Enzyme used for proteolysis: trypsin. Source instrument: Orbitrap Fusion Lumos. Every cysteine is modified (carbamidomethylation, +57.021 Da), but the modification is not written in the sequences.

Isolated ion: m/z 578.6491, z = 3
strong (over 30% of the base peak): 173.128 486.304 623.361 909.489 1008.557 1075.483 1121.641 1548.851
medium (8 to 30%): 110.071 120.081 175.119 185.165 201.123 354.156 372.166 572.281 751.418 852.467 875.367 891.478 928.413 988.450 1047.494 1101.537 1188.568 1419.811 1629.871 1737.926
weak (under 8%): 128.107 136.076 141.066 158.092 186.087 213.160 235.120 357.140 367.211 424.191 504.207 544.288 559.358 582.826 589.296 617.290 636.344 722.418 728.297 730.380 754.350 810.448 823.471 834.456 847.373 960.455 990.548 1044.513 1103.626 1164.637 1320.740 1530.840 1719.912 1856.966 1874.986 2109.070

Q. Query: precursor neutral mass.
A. 1732.925 Da, obtained as 3 × (m/z − 1.00728).

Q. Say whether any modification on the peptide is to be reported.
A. No modification to report.

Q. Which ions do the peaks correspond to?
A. 120.08 [Imm-F]; 136.08 [Imm-Y]; 158.09 [a2]; 175.12 [y1]; 186.09 [b2]; 559.36 [y5]; 582.83 [y10(2+)]; 722.42 [y6]; 810.45 [y14(2+)]; 823.47 [y7]; 1164.64 [y10]; 1320.74 [y11]; 1419.81 [y12]; 1530.84 [y13-H2O]; 1548.85 [y13]

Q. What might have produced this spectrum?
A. NAEVRPPFTYASLIR 99%